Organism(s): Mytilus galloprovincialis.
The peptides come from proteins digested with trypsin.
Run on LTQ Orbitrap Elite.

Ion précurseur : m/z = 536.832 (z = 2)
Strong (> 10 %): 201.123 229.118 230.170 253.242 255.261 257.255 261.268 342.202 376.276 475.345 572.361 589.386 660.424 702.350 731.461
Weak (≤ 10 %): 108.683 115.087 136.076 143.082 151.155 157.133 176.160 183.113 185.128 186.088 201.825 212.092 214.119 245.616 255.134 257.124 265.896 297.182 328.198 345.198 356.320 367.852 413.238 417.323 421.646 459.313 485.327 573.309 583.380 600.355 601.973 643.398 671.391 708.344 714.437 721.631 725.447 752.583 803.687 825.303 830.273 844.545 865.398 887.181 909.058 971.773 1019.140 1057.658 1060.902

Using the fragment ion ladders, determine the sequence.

The precursor, m/z 536.832 with charge state 2+, has neutral mass 1071.649 Da.

Reading the y ions from the C-terminus, with water plus a proton (19.018) as the start:
y1 376.276: +357.258 = K(+229.16)
y2 475.345: +99.069 = V
y3 589.386: +114.041 = N
y4 660.424: +71.038 = A
y5 731.461: +71.037 = A
y6 844.545: +113.084 = L/I
From the last y ion to the intact peptide (MH+): 228.11 = a gap (could be D + L/I, or E + V, or M + P, in either order)

From the N-terminus, the b series, with one proton (1.007) as its origin:
b2 229.118: +228.111 = a gap (could be D + L/I, or E + V, or M + P, in either order)
b3 342.202: +113.084 = L/I
b4 413.238: +71.036 = A

Together the steps give [228.111 Da]LAANVK(tmt), with each open stretch written as its mass. L is written for L/I.

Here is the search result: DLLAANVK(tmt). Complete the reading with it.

The gap of 228.111 is DL, calculated 228.111.
Its calculated mass is 1071.649 Da, and the precursor gives 1071.649.

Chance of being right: 0.99
Fragment ions: y1 376.276, y2 475.345, y3 589.386, y4 660.424, y5 731.461, y6 844.545, b2 229.118, b3 342.202, b4 413.238, y3-NH3 572.361, y4-NH3 643.398, y5-NH3 714.437, a2 201.123, internal-AA-CO 115.087, internal-AA 143.082, internal-LA-CO 157.133, internal-LA 185.128, internal-AN 186.088, internal-NV 214.119, internal-AAN 257.124, tag ion 230.170